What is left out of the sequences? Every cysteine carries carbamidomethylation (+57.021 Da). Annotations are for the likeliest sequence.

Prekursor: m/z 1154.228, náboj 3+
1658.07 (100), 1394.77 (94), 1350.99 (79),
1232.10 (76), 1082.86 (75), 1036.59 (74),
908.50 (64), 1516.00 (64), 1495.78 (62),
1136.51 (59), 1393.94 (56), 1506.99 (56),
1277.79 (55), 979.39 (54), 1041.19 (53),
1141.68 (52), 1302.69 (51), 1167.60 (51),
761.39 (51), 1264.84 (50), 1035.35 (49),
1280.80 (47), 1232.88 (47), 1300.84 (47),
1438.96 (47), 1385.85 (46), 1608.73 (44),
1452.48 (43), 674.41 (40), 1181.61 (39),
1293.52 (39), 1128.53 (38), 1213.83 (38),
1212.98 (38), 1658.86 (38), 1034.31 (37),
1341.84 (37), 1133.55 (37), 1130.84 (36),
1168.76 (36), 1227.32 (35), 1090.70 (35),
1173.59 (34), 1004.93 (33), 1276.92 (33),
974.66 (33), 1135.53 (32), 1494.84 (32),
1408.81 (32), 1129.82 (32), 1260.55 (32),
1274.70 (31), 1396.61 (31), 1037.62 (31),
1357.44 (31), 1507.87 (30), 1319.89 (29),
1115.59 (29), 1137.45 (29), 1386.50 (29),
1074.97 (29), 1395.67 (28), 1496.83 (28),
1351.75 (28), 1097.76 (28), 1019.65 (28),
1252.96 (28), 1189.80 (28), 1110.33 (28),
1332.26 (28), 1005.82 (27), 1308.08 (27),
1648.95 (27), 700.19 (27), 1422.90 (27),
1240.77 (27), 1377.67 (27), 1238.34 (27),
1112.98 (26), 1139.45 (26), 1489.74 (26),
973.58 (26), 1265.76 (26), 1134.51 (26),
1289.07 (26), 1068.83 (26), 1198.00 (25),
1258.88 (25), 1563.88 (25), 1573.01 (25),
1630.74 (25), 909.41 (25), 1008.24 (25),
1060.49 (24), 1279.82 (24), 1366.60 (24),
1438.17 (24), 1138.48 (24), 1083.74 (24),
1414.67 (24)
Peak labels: 674.41 [y7], 761.39 [y8 +S], 908.50 [y9 +F], 1036.59 [y10 +Q], 1167.60 [y11 +M], 1280.80 [y12 +L], 1394.77 [y13 +N], 1495.78 [y14 +T], 973.58 [b9], 1060.49 [b10 +S], 1173.59 [b11 +L], 1274.70 [b12 +T], 1034.31 [b19^2+], 1350.99 [b24^2+], 1422.90 [b26^2+ +SG], 1516.00 [b28^2+ +GE], 1573.01 [b29^2+ +N], 1658.07 [b31^2+ +AV], 1377.67 [y13-NH3], 1563.88 [b29-H2O^2+], 1648.95 [b31-H2O^2+], 909.41 [y9 isotope], 1037.62 [y10 isotope], 1168.76 [y11 isotope], 1395.67 [y13 isotope], 1496.83 [y14 isotope]
Top candidate: KADM(ox)VSPDLSLTNLESTFTNLMQFSGGENAVK (high, 99%)
Modified residues: oxidation on M4 | Formula: C148H238N38O53S2 | Explained intensity: 31% | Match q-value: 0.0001 | Species: Chlamydomonas reinhardtii | Residues whose order the peaks leave open: K1-L9, N13-F18, G27-E28, A30-V31

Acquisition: Organism of origin: Chlamydomonas reinhardtii. Sample conditions: run type: fraction series; material: whole cells; fraction: 50. Enzymatic digestion was performed using trypsin. The experiment used CID for fragmentation. The fragment scans are low resolution (about ±0.5 m/z).